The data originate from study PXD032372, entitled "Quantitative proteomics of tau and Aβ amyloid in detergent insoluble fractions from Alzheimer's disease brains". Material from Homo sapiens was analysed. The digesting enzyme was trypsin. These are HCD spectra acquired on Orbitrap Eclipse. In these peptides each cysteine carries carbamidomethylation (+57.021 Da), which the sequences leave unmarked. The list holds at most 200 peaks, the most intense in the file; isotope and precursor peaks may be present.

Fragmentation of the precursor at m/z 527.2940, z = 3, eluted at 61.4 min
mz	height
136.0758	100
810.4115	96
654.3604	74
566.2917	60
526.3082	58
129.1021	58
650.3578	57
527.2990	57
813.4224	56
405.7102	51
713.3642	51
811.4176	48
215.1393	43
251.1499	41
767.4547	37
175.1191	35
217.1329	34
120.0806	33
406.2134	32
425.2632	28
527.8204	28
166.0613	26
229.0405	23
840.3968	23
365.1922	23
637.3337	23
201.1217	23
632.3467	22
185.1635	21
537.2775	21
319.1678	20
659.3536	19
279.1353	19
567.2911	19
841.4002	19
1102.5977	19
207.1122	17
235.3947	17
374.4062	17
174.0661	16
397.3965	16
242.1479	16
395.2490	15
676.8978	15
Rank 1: IHNLTAYLQTLHR
P(correct): 0.99
PTMs: none | Precursor error: -1.8 ppm | Bonds covered: 8 of 12 | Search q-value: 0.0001 | Protein's organism: Homo sapiens | Precursor neutral mass: 1578.860 Da | Order not shown by the fragments: I1-H2, T5-A6, Q9-T10, L11-H12
Peak annotations:
Y immonium	136.0758
y5	654.3604
b6	650.3578
b7	813.4224
int. LT	215.1393
b2	251.1499
y6	767.4547
y1	175.1191
y3	425.2632
b3	365.1922
y5-NH3	637.3337
b6-H2O	632.3467
y5-NH3^2	319.1678
y9	1102.5977
int. LQ	242.1479